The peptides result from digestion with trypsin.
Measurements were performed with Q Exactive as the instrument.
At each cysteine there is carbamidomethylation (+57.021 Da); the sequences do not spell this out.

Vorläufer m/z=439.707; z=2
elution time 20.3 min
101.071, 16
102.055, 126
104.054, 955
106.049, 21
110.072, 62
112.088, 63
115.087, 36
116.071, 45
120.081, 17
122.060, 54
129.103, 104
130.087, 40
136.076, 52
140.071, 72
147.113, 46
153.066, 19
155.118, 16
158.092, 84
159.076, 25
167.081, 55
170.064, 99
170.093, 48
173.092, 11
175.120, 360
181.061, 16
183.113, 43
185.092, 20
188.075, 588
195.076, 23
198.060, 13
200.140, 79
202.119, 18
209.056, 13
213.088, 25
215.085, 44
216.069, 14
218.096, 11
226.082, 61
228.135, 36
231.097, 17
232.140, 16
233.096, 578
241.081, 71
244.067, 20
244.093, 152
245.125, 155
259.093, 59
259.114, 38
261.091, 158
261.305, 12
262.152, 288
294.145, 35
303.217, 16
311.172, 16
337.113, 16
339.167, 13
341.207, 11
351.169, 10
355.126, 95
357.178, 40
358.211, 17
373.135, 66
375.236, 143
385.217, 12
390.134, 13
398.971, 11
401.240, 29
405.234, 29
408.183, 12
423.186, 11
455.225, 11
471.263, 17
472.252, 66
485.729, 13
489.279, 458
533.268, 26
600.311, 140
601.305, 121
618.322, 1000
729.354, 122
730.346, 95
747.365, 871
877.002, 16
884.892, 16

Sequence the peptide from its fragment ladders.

For the precursor at m/z 439.707 in charge state 2+, the neutral mass is 877.399 Da.

Starting from water plus a proton (19.018), the y series reads from the C-terminus:
y1 175.120: +156.102 = R
y2 262.152: +87.032 = S
y3 375.236: +113.084 = L/I
y4 489.279: +114.043 = N
y5 618.322: +129.043 = E
y6 747.365: +129.043 = E
The whole peptide (MH+) lies 131.04 above the last y ion, matching M

b-ion ladder, read starting at the N-terminus, from a single proton (1.007):
b2 261.091: +260.084 = possibly E + M
b3 390.134: +129.043 = E

The peptide comes out as MEENISR, calculated mass 877.396 Da. These steps cannot tell L from I.

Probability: 99%
Labelled peaks: 102.055 = imm. E, 104.054 = imm. M, 112.088 = imm. R-17, 158.092 = y1-17, 175.120 = y1, 200.140 = NI-28 internal, 226.082 = EN-18 internal, 228.135 = NI internal, 231.097 = EE-28 internal, 233.096 = a2, 241.081 = EE-18 internal, 244.093 = EN internal, 245.125 = y2-17, 259.093 = EE internal, 261.091 = b2, 262.152 = y2, 339.167 = ENI-18 internal, 355.126 = EEN-18 internal, 357.178 = ENI internal, 358.211 = y3-17, 373.135 = EEN internal, 375.236 = y3, 390.134 = b3, 472.252 = y4-17, 489.279 = y4, 600.311 = y5-18, 618.322 = y5, 729.354 = y6-18, 747.365 = y6